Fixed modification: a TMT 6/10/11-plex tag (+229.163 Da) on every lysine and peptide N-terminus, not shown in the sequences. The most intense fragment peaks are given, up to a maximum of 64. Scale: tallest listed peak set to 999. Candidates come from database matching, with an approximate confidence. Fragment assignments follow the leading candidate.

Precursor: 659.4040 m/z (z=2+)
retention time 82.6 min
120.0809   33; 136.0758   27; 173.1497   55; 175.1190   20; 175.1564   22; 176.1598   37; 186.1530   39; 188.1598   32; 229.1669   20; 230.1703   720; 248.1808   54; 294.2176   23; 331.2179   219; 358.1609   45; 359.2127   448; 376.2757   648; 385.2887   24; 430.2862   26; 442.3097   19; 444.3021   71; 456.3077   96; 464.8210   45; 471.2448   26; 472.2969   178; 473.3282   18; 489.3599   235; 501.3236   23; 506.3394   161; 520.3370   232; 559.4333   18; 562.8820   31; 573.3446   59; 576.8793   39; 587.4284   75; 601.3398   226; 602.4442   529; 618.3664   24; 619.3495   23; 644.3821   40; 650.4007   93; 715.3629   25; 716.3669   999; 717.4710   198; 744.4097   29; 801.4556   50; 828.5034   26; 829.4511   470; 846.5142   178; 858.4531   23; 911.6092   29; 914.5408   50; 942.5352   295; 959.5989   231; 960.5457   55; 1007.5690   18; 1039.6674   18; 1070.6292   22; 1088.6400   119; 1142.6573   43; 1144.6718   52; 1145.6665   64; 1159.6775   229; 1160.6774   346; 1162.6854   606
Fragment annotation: 230.1703 (cleaved tag), 331.2179 (a1), 358.1609 (int(LED)), 359.2127 (b1), 376.2757 (y1), 444.3021 (a2), 471.2448 (int(LEDL)), 472.2969 (b2), 489.3599 (y2), 573.3446 (a3), 601.3398 (b3), 602.4442 (y3), 650.4007 (p-H2O++), 716.3669 (b4), 717.4710 (y4), 801.4556 (a5), 828.5034 (y5-H2O), 829.4511 (b5), 846.5142 (y5), 914.5408 (a6), 942.5352 (b6), 959.5989 (y6)
Match: ELEDLIK (moderate); or EIEDLLK (very weak)
The I/L forms fit the peaks equally well.
Precursor neutral mass: 1316.793 Da

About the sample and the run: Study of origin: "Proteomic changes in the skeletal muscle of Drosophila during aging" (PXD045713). Species sampled: Drosophila melanogaster. Protein digestion was performed with trypsin. Mass spectrometer Orbitrap Fusion, fragmentation HCD.